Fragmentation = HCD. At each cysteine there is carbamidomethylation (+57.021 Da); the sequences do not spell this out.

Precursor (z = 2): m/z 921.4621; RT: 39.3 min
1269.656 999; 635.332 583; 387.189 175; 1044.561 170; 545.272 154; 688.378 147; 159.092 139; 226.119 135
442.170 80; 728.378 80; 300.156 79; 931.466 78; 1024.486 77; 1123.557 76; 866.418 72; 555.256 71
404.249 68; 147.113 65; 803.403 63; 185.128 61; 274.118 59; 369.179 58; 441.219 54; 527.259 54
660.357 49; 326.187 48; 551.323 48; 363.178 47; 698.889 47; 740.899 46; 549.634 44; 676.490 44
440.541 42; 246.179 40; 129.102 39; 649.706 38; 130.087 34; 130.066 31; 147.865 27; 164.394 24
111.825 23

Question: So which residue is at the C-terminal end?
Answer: Residue: lysine (K).

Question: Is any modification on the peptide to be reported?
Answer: Modifications to report: none.

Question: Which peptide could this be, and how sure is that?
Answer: IADSWPQLQDHFSAVK (near certain, 99%)

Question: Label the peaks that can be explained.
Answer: y1 = 147.113, y2 = 246.179, y4 = 404.249, y5 = 551.323, y6 = 688.378, y7 = 803.403, y8 = 931.466, y9 = 1044.561, y11 = 1269.656, y11(2+) = 635.332, y12(2+) = 728.378, b2 = 185.128, b3 = 300.156, b4 = 387.189, y1-H2O = 129.102, y1-NH3 = 130.087, b4-H2O = 369.179, b5-H2O = 555.256, PQ internal = 226.119, SW internal = 274.118, W immonium = 159.092